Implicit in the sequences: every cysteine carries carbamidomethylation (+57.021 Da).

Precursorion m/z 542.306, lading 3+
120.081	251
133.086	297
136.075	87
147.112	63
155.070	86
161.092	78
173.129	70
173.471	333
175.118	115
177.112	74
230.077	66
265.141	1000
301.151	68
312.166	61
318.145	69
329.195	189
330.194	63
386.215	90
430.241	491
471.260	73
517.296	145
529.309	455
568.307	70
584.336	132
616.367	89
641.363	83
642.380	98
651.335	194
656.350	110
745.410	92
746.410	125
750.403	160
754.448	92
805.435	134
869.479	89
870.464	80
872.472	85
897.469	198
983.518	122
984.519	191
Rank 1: K(+114.04)DLIGIDNLVTPGR (near certain)
Molecular formula: C70H121N21O23; Calculated monoisotopic mass: 1623.8944 Da; Backbone bonds with an ion: 10 of 13; Protein's organism: Mus musculus; Observed mass: 1623.896 Da; Order taken from the database: K1-L3, P12-G13
Peak labels:
y1 175.118
y3 329.195
y4 430.241
y5 529.309
b3 471.260
b4 584.336
b5 641.363
b6 754.448
b7 869.479
b8 983.518
y3-NH3 312.166

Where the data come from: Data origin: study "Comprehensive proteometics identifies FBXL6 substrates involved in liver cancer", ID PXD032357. This sample is of Mus musculus origin. Recorded for this sample: material: liver tissue; health: hepatocellular carcinoma. Protease for the digest: trypsin. How were the spectra acquired? On Orbitrap Fusion, using HCD.